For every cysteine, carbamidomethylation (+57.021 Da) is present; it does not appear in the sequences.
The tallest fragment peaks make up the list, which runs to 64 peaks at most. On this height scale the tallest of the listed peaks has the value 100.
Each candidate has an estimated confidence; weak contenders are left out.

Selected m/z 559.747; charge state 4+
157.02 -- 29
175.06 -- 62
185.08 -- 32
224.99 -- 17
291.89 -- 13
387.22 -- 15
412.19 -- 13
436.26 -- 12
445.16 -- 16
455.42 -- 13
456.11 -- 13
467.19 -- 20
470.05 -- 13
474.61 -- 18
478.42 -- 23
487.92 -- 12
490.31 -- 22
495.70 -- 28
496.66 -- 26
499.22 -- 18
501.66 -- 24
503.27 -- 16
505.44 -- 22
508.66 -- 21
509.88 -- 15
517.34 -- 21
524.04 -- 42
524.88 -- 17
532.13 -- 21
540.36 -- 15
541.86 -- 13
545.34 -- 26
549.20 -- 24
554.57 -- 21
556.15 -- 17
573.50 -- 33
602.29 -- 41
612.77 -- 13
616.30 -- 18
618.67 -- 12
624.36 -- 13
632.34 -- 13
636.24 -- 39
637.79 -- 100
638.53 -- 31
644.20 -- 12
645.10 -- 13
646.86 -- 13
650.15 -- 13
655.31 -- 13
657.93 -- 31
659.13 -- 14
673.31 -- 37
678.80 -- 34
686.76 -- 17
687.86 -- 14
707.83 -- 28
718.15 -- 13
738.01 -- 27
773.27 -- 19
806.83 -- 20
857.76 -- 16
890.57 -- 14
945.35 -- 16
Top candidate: DSSTM[+15.9949]SHTVAGGGSGDHSHQVR[+10.0083]
Confidence: 0.99
Elemental formula: C80[13C]6H136N28[15N]4O36S; From protein: Protein kinase C iota type (PRKCI, P41743); Precursor neutral mass: 2234.959 Da
Annotation: 637.79 is y13++, 175.06 is a2, 602.29 is y12++, 636.24 is y5, 573.50 is y11++, 185.08 is y1, 738.01 is y15++, 549.20 is y4, 773.27 is y6, 945.35 is y8, 412.19 is y3

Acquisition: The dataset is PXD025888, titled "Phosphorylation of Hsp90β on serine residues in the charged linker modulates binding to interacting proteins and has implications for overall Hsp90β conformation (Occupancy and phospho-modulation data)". The specimen is from Homo sapiens. MS/MS acquired on Orbitrap Fusion. Fragment masses are of low resolution, good to about 0.5 m/z.